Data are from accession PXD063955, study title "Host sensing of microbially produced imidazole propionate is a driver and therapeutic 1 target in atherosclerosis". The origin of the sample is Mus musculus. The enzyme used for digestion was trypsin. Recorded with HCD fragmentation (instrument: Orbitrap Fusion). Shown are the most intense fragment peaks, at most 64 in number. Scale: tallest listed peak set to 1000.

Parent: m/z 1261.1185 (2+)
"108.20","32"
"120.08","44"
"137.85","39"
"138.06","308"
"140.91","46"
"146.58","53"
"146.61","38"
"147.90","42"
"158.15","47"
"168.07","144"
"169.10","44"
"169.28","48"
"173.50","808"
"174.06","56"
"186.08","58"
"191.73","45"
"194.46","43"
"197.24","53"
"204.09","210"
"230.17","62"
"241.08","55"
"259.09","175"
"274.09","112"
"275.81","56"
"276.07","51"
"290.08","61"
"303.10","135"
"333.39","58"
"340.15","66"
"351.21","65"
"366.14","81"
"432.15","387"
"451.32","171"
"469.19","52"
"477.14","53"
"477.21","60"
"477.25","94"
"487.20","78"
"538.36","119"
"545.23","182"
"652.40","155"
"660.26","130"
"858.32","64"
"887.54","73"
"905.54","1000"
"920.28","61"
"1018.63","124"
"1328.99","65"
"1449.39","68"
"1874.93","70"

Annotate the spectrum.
{"169.10": "internal-PA", "174.06": "b1", "241.08": "internal-EE-H2O", "259.09": "internal-EE", "276.07": "internal-DC(+57.02)", "303.10": "b2", "432.15": "b3", "451.32": "y1", "487.20": "internal-EELD", "538.36": "y2", "545.23": "b4", "652.40": "y3", "660.26": "b5", "887.54": "y6-H2O", "905.54": "y6", "1018.63": "y7"}

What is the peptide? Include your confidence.
(+42.01)-MEELDC(+57.02)EPAVTWIPGVNSK(+304.21)
P(correct): 99%

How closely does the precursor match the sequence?
The m/z should be 1261.1173 in theory, so the error is +0.9 ppm.

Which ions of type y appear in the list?
y1, y2, y3, y6 and y7.